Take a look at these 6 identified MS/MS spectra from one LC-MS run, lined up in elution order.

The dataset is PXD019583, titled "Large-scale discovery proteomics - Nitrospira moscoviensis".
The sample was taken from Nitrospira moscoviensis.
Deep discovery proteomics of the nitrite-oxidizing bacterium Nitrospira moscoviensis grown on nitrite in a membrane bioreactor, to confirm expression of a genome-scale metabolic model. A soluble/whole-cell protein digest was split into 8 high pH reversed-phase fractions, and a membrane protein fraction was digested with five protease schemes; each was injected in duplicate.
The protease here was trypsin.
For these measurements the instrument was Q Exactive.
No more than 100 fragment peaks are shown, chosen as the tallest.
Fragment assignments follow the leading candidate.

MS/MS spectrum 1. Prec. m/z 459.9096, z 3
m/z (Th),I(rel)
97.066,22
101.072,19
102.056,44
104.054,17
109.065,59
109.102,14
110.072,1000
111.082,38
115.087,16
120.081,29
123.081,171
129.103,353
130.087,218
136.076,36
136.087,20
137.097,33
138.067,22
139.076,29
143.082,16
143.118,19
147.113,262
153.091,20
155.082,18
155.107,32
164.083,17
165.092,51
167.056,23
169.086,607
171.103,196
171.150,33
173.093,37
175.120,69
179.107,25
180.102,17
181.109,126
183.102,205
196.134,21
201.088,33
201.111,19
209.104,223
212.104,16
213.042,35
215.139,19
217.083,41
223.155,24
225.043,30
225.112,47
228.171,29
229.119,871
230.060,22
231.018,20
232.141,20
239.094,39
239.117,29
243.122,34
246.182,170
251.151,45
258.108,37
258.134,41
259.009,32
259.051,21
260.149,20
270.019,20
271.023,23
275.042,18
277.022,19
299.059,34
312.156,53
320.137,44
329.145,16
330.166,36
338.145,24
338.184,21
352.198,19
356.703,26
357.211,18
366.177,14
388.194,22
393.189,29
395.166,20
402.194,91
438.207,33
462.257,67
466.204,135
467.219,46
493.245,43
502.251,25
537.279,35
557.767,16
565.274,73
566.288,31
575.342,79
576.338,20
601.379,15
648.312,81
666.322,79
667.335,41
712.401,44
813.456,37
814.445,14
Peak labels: 147.113 is y1, 246.182 is y2, 462.257 is y4, 575.342 is y5, 712.401 is y6, 356.703 is y6^2+, 813.456 is y7, 209.104 is b2, 338.145 is b3, 395.166 is b4, 466.204 is b5, 565.274 is b6, 666.322 is b7, 402.194 is b8^2+, 502.251 is b10^2+, 129.103 is y1-18, 130.087 is y1-17, 228.171 is y2-18, 357.211 is y3-18, 320.137 is b3-18, 648.312 is b7-18, 393.189 is b8-18^2+, 493.245 is b10-18^2+, 557.767 is b11-18^2+, 181.109 is a2, 537.279 is a6, 173.093 is internal AE-28, 201.088 is internal AE, 217.083 is internal SE, 223.155 is internal HL-28, 229.119 is internal EV, 251.151 is internal HL, 258.108 is internal AEG, 312.156 is internal LSE-18, 329.145 is internal AEGA, 330.166 is internal LSE, 338.184 is internal VTH, 352.198 is internal THL, 102.056 is Imm-E, 110.072 is Imm-H
Peptide call: HAEGAVTHLSEVK
Chance of being right: 99%
Precursor error: +1.6 ppm

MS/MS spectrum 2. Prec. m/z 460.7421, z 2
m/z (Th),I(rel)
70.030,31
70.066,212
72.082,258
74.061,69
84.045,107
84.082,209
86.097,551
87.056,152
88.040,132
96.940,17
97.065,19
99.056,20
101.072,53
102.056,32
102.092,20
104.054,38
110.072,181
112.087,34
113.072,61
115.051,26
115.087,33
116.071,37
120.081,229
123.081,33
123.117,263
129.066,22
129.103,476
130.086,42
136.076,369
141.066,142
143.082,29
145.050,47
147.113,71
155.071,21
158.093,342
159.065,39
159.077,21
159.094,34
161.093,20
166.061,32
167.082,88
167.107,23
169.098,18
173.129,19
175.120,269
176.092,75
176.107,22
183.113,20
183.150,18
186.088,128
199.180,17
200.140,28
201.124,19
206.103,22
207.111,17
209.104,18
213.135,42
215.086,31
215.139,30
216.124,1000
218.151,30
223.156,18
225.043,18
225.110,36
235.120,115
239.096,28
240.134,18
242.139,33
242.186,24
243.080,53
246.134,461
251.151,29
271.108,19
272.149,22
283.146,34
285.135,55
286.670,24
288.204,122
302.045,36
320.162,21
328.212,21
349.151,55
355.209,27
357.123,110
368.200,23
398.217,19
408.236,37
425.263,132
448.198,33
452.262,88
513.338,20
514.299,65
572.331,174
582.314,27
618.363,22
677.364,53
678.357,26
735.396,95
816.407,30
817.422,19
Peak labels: 175.120 is y1, 288.204 is y2, 425.263 is y3, 572.331 is y4, 286.670 is y4^2+, 735.396 is y5, 368.200 is y5^2+, 186.088 is b2, 349.151 is b3, 408.236 is y3-17, 87.056 is a1, 158.093 is a2, 398.217 is internal FHI, 448.198 is internal YFH, 86.097 is Imm-L/I, 110.072 is Imm-H, 112.087 is Imm-R-17, 120.081 is Imm-F, 136.076 is Imm-Y, 159.094 is a2 isotope
Peptide call: NAYFHIR
Chance of being right: 98%
Precursor error: +3.5 ppm

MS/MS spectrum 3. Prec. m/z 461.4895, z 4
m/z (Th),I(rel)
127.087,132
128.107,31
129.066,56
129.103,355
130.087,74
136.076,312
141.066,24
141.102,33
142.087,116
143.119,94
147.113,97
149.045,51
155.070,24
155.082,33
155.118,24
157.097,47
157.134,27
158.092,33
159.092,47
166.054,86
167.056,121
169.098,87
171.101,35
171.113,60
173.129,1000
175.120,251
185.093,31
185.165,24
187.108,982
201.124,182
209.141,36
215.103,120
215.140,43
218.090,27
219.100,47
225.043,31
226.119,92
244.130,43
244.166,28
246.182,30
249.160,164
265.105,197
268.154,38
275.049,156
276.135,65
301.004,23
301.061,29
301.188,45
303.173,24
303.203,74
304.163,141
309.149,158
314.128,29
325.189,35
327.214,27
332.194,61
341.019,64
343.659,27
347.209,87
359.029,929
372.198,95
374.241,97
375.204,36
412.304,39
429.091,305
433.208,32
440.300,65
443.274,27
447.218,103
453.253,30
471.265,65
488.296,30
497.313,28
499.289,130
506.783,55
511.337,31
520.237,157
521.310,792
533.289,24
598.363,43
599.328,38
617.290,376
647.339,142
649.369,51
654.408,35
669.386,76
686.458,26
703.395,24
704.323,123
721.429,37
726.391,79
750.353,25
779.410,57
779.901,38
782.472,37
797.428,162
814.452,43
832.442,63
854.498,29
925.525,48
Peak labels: 175.120 is y1, 304.163 is y2, 433.208 is y3, 520.237 is y4, 617.290 is y5, 309.149 is y5^2+, 704.323 is y6, 779.410 is y15^2+, 215.103 is b2, 726.391 is b8, 158.092 is y1-17, 343.659 is y6-18^2+, 187.108 is a2
Peptide call: DVAGGGLRGLDKSPSEER
Chance of being right: 99%
Precursor error: +3.1 ppm
Probable co-eluting peptide: RGLIASTGPQVDPGYKGK/4 at m/z 461.76, with 147.113 is y1, 327.214 is b3, 440.300 is b4, 511.337 is b5, 649.369 is y6

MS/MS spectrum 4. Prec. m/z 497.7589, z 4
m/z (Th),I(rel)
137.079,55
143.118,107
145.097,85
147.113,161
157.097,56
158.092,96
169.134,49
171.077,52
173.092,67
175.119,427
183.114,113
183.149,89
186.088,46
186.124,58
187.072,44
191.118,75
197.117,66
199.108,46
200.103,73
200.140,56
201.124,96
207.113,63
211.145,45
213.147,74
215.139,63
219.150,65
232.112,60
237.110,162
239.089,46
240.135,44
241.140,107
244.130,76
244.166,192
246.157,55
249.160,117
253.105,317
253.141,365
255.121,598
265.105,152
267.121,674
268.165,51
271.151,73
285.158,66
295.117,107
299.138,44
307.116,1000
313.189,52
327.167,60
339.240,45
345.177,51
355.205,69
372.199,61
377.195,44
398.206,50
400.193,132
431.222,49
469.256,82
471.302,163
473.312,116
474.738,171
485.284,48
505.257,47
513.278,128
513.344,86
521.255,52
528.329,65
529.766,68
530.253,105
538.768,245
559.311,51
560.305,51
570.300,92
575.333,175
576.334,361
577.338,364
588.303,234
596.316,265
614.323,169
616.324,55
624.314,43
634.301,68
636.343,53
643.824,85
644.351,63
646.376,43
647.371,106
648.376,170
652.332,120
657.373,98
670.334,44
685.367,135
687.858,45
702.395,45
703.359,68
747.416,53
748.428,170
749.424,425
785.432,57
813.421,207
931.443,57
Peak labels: 175.119 is y1, 246.157 is y2, 377.195 is y3, 505.257 is y4, 634.301 is y5, 431.222 is y7^2+, 474.738 is y8^2+, 538.768 is y9^2+, 588.303 is y10^2+, 652.332 is y11^2+, 687.858 is y12^2+, 271.151 is b2, 400.193 is b3, 513.278 is b4, 614.323 is b5, 685.367 is b6, 813.421 is b7, 158.092 is y1-17, 931.443 is y8-17, 529.766 is y9-18^2+, 530.253 is y9-17^2+, 643.824 is y11-17^2+, 253.141 is b2-18, 596.316 is b5-18, 398.206 is b7-18^2+, 372.199 is a3, 485.284 is a4, 657.373 is a6, 785.432 is a7
Peptide call: NRELTAQVQSAREQMAR
Chance of being right: 99%
Precursor error: +2.4 ppm

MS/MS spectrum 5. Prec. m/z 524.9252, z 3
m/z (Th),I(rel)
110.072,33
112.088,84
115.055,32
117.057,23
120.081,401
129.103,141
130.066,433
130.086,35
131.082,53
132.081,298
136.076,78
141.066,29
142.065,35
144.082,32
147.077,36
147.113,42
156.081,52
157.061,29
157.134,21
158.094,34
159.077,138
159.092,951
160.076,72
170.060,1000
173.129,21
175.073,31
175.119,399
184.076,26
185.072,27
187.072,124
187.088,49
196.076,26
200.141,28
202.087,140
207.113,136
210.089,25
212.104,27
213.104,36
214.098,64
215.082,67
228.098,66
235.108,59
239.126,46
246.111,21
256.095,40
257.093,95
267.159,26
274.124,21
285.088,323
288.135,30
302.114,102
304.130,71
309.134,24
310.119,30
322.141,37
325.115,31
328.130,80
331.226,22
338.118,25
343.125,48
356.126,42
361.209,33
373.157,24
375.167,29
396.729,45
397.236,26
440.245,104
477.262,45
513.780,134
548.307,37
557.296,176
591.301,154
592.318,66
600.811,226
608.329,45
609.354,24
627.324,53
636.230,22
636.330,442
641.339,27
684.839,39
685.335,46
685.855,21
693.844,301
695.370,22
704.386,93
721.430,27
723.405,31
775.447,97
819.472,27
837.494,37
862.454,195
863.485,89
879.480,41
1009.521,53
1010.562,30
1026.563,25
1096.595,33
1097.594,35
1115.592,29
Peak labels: 175.119 is y1, 608.329 is y4, 361.209 is y5^2+, 396.729 is y6^2+, 879.480 is y7, 440.245 is y7^2+, 513.780 is y8^2+, 557.296 is y9^2+, 600.811 is y10^2+, 636.330 is y11^2+, 693.844 is y12^2+, 302.114 is b2, 158.094 is y1-17, 477.262 is y3-17, 591.301 is y4-17, 704.386 is y5-17, 862.454 is y7-17, 1009.521 is y8-17, 627.324 is y11-18^2+, 684.839 is y12-18^2+, 685.335 is y12-17^2+, 131.082 is internal AS-28, 141.066 is internal AS-18, 147.077 is internal SS-28, 157.061 is internal SS-18, 159.077 is internal AS, 175.073 is internal SS, 187.072 is internal DA, 207.113 is internal SF-28, 228.098 is internal ASS-18, 235.108 is internal SF, 246.111 is internal ASS, 304.130 is internal SSF-18, 322.141 is internal SSF, 112.088 is Imm-R-17, 120.081 is Imm-F, 136.076 is Imm-Y, 159.092 is Imm-W
Peptide call: WDASSFSAINYRR
Chance of being right: 99%
Precursor error: +3.6 ppm

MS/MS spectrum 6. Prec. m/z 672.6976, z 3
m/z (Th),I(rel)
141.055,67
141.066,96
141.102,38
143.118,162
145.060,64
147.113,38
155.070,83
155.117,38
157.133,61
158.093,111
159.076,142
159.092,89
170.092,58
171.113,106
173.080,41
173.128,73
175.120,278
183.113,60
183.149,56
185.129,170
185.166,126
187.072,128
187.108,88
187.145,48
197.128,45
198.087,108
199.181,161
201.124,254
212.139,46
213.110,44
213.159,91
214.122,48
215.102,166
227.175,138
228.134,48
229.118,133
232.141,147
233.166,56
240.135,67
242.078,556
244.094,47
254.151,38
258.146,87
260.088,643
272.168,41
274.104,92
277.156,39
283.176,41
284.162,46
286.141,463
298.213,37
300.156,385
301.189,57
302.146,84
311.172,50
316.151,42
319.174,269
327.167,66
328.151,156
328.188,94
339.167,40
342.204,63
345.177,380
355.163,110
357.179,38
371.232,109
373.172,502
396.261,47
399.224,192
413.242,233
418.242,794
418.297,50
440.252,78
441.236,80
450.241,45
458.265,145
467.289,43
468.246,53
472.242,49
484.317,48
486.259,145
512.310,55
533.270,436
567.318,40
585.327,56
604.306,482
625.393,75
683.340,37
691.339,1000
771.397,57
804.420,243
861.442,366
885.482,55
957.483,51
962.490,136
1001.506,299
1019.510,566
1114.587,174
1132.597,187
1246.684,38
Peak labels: 175.120 is y1, 232.141 is y2, 319.174 is y3, 418.242 is y4, 533.270 is y5, 604.306 is y6, 691.339 is y7, 804.420 is y8, 861.442 is y9, 962.490 is y10, 1019.510 is y11, 1132.597 is y12, 145.060 is b2, 260.088 is b3, 373.172 is b4, 486.259 is b5, 585.327 is b6, 771.397 is b8, 158.093 is y1-17, 302.146 is y3-17, 1001.506 is y11-18, 1114.587 is y12-18, 242.078 is b3-18, 355.163 is b4-18, 468.246 is b5-18, 567.318 is b6-18, 345.177 is a4, 458.265 is a5, 141.066 is internal GT-18, 143.118 is internal LG-28, 157.133 is internal AL-28, 159.076 is internal GT, 171.113 is internal LG, 173.128 is internal LS-28, 183.113 is internal LS-18, 185.129 is internal AL, 185.166 is internal IV-28, 187.072 is internal DA, 187.108 is internal VS, 199.181 is internal LI-28, 201.124 is internal LS, 213.159 is internal IV, 215.102 is internal VD, 227.175 is internal LI, 229.118 is internal DL, 240.135 is internal GLS-18, 258.146 is internal GLS, 274.104 is internal SAD, 286.141 is internal VDA, 298.213 is internal ALL, 300.156 is internal DAL, 316.151 is internal SDL, 328.188 is internal IVD, 342.204 is internal DLI, 399.224 is internal IVDA, 413.242 is internal DALL
Peptide call: GSDLIVDALLGTGLSADVSGR
Chance of being right: 90%
Precursor error: +8.7 ppm